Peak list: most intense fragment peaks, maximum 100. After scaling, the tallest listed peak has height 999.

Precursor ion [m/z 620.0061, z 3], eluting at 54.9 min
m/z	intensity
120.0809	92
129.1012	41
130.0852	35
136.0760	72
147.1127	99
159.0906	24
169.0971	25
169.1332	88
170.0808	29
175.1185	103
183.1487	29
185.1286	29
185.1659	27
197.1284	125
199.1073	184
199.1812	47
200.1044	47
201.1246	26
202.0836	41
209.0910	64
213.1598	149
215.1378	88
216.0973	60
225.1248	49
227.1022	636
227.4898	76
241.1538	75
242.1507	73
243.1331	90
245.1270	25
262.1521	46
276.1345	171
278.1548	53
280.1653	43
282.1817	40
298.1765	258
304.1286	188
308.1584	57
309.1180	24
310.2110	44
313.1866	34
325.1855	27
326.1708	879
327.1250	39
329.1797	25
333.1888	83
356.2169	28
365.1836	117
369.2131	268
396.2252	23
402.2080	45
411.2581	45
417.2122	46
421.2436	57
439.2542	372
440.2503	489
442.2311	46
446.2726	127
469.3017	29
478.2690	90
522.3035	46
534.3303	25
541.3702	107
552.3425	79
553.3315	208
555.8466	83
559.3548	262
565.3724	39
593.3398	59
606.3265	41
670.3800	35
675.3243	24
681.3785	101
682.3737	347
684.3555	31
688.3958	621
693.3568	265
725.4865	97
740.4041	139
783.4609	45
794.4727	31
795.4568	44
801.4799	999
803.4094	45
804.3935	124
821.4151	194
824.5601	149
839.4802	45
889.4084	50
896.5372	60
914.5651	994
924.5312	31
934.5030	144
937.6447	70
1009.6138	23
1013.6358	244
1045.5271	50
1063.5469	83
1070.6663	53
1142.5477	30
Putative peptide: [Delta:H(2)C(2)]-TLQALEIELQSQLSMK
Confidence in the match: 0.90
Share of listed intensity explained: 25%
Cleavages seen: 14 of 15
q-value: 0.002
Observed mass: 1856.996 Da
Order not fixed by the main ion series: T1-L2
Ion assignments: y1-18 (129.10), y1-17 (130.09), y1 (147.11), a2 (213.16), b2 (241.15), y2 (278.15), internal LQA (313.19), internal LQS (329.18), internal LEI (356.22), y3 (365.18), b3 (369.21), y7-18^2 (402.21), b4 (440.25), internal QALE (442.23), y4 (478.27), b5 (553.33), y5 (606.33), b6 (682.37), y6 (693.36), b7 (795.46), y7-18 (803.41), y7-17 (804.39), y7 (821.42), y8 (934.50), y9-18 (1045.53), y9 (1063.55)

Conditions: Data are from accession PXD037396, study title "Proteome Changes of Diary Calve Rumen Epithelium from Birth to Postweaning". Taxonomy: Bos taurus. Conditions of this sample: strain: Holstein; material: rumen epithelium. Cleavage enzyme: trypsin. Tandem mass spectra were obtained on Q Exactive HF by means of HCD fragmentation.